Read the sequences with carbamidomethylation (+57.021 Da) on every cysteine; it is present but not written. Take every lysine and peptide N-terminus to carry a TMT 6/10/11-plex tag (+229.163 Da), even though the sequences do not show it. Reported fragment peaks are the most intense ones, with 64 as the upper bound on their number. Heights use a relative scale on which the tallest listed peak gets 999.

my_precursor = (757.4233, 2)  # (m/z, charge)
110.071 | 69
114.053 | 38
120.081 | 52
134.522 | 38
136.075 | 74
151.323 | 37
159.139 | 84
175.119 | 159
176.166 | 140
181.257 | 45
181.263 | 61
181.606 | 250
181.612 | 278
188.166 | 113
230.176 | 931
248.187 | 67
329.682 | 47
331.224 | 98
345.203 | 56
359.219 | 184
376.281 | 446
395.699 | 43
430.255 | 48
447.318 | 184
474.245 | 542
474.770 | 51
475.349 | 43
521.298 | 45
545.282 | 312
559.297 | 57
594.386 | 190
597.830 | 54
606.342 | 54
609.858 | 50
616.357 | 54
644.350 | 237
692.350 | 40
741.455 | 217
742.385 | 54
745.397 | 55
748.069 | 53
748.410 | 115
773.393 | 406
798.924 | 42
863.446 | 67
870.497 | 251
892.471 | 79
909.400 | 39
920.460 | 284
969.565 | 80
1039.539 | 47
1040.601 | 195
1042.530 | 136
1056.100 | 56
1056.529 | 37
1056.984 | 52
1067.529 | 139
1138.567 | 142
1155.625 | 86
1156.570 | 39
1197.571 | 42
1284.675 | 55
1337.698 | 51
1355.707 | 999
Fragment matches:
376.281 → y1
447.318 → y2
594.386 → y3
741.455 → y4
870.497 → y5
969.565 → y6
1040.601 → y7
1155.625 → y8
359.219 → b1
474.245 → b2
545.282 → b3
644.350 → b4
773.393 → b5
920.460 → b6
1067.529 → b7
1138.567 → b8
331.224 → a1
616.357 → a4
745.397 → a5
892.471 → a6
1039.539 → a7
748.410 → p-H2O 2+
120.081 → immonium F
Peptide candidates:
- EDAVEFFAK (confidence 0.99)
Modified residues: only the fixed ones | Formula: C65[13C]8H110N12[15N]2O20 | Calculated monoisotopic mass: 1512.8230 Da | Explained intensity: 48% | Backbone bonds with an ion: 8 of 8 | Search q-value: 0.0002 | Observed mass: 1512.832 Da

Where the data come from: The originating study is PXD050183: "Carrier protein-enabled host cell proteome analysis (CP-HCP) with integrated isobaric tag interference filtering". Organism(s): Escherichia coli. Experimental condition: strain: DH5-alpha; material: cell lysate digest; medium: LB broth. Protease for the digest: trypsin. Acquired on Orbitrap Fusion with HCD.